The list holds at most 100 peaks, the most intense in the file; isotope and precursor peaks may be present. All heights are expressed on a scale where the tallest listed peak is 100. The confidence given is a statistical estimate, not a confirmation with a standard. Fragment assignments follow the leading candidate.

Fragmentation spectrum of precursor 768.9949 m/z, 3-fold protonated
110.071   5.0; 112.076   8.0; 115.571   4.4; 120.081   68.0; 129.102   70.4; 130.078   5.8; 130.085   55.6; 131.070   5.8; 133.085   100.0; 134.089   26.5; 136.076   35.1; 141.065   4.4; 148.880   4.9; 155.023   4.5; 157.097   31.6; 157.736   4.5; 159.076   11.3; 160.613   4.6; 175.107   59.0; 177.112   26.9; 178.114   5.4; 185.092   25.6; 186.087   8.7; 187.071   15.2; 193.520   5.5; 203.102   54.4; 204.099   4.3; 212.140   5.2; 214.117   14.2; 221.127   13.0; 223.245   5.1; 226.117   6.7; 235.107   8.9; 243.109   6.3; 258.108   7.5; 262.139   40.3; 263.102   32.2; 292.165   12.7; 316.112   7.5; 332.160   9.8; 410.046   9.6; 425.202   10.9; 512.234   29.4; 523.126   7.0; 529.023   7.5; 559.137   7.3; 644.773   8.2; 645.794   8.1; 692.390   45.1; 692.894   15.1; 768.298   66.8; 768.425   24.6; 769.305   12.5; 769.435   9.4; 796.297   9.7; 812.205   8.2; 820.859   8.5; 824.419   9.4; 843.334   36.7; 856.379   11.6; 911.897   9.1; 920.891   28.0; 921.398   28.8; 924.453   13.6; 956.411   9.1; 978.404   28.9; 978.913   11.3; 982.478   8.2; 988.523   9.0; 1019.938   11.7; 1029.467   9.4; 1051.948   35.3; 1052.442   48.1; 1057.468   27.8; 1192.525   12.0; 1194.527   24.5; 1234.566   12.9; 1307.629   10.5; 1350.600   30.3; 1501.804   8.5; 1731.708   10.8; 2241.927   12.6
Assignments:
y2 +KD 262.139
y3 +Y 425.202
y4 +S 512.234
y7 +SED 843.334
y8 +L 956.411
y9 +T 1057.468
y10 +H 1194.527
y14²⁺ 820.859
y15²⁺ +A 856.379
y16²⁺ +E 920.891
y17²⁺ +D 978.404
y18²⁺ +F 1051.948
b2 +TT 203.102
y3-H2O²⁺ 204.099
y11-NH3²⁺ 645.794
y16-H2O²⁺ 911.897
y18-CH4SO²⁺ 1019.938
b2-H2O 185.092
b3-H2O 332.160
a2 175.107
int. AD-CO 159.076
int. AD 187.071
int. FD-CO 235.107
int. FD 263.102
int. YK 292.165
int. DEA 316.112
immonium H 110.071
immonium F 120.081
immonium Y 136.076
y16²⁺ isotope 921.398
y17²⁺ isotope 978.913
y18²⁺ isotope 1052.442
Top candidate: TTFDEAM(+15.99)ADLHTLSEDSYKD
Confidence in the match: 0.99
PTMs: oxidation on M7
Formula: C97H145N23O40S
Calculated monoisotopic mass: 2303.9740 Da
Share of listed intensity explained: 48%
Cleavages seen: 12 of 19
Protein match: 14-3-3 protein sigma (SFN, P31947)
Location: 196-215
Organism: Homo sapiens
Observed mass: 2303.963 Da
Order not fixed by the main ion series: M7-L10, S14-D16, K19-D20

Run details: Taxon: Homo sapiens. Ion dissociation was performed by HCD.